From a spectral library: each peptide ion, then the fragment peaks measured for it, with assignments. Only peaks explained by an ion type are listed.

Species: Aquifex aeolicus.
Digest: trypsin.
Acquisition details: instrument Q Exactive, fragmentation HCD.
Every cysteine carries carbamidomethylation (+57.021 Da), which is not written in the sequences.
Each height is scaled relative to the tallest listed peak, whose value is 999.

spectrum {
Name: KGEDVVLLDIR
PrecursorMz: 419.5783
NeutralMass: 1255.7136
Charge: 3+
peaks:
m=158.092;h=35 y1-NH3
m=175.119;h=234 y1
m=185.164;h=44 int. VL-CO
m=186.123;h=45 b2
m=201.123;h=46 int. LD-CO
m=213.159;h=34 int. VL
m=229.118;h=34 int. LD
m=271.177;h=52 y2-NH3
m=288.203;h=999 y2
m=302.099;h=39 int. GED
m=315.167;h=89 b3
m=315.202;h=36 y5^2+
m=386.202;h=38 y3-NH3
m=401.169;h=68 int. GEDV
m=403.230;h=313 y3
m=412.182;h=84 b4-H2O
m=430.191;h=186 b4
m=476.257;h=38 b9-H2O^2+
m=501.268;h=105 a5
m=511.247;h=127 b5-H2O
m=516.314;h=396 y4
m=529.262;h=541 b5
m=600.338;h=80 a6
m=628.329;h=368 b6
m=629.405;h=410 y5
m=728.469;h=43 y6
m=741.417;h=79 b7
}
Posterior probability: 99%

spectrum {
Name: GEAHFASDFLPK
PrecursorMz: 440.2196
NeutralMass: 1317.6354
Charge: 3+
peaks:
m=159.076;h=746 a2
m=187.072;h=397 b2
m=226.154;h=126 y2-H2O
m=244.165;h=999 y2
m=258.107;h=60 b3
m=350.134;h=53 int. SDF
m=356.172;h=163 int. AHF
m=357.250;h=133 y3
m=504.319;h=145 y4
m=542.232;h=52 b5
m=566.793;h=98 y10^2+
m=613.276;h=87 b6
m=619.347;h=69 y5
m=622.308;h=79 y11-H2O^2+
m=706.380;h=98 y6
m=815.332;h=95 b8
m=924.482;h=192 y8
}
Posterior probability: 99%